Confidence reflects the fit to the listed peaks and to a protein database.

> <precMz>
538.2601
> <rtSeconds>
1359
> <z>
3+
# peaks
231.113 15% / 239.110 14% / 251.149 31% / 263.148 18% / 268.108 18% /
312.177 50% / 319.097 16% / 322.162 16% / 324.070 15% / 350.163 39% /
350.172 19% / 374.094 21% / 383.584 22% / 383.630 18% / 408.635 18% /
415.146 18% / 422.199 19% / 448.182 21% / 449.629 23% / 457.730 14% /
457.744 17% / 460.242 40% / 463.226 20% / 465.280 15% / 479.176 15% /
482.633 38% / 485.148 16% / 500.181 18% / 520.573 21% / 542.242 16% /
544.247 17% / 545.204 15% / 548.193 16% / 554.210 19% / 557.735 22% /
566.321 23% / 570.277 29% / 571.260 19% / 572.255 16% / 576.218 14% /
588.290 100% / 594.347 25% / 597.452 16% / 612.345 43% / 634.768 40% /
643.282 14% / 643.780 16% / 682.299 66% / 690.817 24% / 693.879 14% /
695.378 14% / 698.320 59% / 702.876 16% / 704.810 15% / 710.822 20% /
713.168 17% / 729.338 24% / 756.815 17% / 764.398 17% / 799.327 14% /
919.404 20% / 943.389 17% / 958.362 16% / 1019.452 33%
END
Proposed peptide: TLLHETSDQEFHR (prob. 0.99)
Molecular formula: C69H105N21O24; Backbone bonds with an ion: 6 of 12; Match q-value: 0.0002; Precursor neutral mass: 1611.758 Da; Order taken from the database: T1-L3, S7-Q9, E10-F11, H12-R13
Ions assigned:
312.177,y2
350.163,y5-NH3++
465.280,b4
570.277,y4-H2O
571.260,y4-NH3
588.290,y4
634.768,y10-NH3++
643.282,y10++
643.780,y10++ 13C
690.817,y11-H2O++
695.378,b6
710.822,b12-H2O++
764.398,b7-H2O
1019.452,y8

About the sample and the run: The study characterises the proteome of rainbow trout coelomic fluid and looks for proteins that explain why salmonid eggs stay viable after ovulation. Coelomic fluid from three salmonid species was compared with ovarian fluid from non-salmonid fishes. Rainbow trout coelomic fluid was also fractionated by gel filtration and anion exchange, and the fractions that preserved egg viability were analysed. The digest was prepared with trypsin. Acquired on timsTOF Pro.